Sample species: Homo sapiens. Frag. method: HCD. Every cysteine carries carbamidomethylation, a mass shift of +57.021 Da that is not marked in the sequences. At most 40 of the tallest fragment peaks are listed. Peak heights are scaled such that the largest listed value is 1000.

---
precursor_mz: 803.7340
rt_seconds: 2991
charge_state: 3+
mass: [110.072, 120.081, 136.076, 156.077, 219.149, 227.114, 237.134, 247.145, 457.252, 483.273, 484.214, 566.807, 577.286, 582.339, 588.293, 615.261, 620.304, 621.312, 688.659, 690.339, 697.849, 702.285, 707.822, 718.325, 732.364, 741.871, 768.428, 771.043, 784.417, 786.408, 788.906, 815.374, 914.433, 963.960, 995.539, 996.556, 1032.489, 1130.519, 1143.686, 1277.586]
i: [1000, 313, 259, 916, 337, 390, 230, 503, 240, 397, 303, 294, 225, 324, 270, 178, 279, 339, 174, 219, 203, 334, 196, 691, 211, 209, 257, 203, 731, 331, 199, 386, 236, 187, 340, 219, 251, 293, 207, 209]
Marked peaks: 156.077 is y1 +H, 227.114 is y2 +A, 484.214 is y5 +GAE, 615.261 is y6 +M, 702.285 is y7 +S, 815.374 is y8 +L, 1130.519 is y11 +DSI, 1277.586 is y12 +F, 707.822 is y13^2+ +H, 914.433 is y16^2+ +YIH, 963.960 is y17^2+ +V, 1032.489 is y18^2+ +H, 688.659 is y18^3+, 247.145 is b2 +VF, 483.273 is b4 +VH, 582.339 is b5 +V, 995.539 is b8 +YIH, 566.807 is b9^2+ +H, 697.849 is b11^2+ +FD, 732.364 is b12-H2O^2+, 788.906 is b13-H2O^2+, 219.149 is a2, 237.134 is int(VH), 110.072 is H immonium, 120.081 is F immonium, 136.076 is Y immonium
Suggested sequence: VFVHVYIHHFDSILSMGAEAH
Certainty: 0.99
Chemical formula: C112H161N29O29S
Theoretical neutral mass: 2408.1736 Da
Bond coverage: 14 of 20
From protein: MOB kinase activator 3C (MOB3C, Q70IA8)
Position in protein: 161-181
Measured neutral mass: 2408.180 Da